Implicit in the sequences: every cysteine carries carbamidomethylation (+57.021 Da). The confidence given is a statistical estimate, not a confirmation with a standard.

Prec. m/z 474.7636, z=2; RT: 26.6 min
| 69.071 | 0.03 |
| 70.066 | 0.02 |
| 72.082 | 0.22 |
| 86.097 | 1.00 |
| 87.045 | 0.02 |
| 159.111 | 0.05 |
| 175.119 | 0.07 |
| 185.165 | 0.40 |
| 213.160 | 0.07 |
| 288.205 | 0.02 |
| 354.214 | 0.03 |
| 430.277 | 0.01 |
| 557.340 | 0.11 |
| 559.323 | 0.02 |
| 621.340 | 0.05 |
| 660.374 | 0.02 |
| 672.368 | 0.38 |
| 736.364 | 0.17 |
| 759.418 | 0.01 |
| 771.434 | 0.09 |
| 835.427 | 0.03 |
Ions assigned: [(72.08, "immonium V"), (86.10, "immonium L/I"), (175.12, "y1"), (185.17, "a2"), (213.16, "b2"), (288.21, "y2"), (557.34, "y5-CH4SO"), (621.34, "y5"), (672.37, "y6-CH4SO"), (736.36, "y6"), (771.43, "y7-CH4SO"), (835.43, "y7")]
Interpretation: IVDSVM(+15.99)IR (0.99)
Modified residues: oxidation on M6
Calculated mass: 947.5110 Da
Precursor mass error: +1.7 ppm
Bond coverage: 5 of 7
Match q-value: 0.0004
From protein: Uncharacterized protein (LMXM_17_0010, E9ARC2)
Species: Leishmania mexicana
Observed mass: 947.513 Da

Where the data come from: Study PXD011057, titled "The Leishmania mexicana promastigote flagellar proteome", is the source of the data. Origin (species): Leishmania mexicana MHOM/GT/2001/U1103. Recorded for this sample: run type: fraction series; time: promastigote stage; material: deflagellated cell bodies; extract: detergent-soluble (1% octylglucoside supernatant); fraction: gel slice 3. Cleavage enzyme: trypsin. Source instrument: Q Exactive.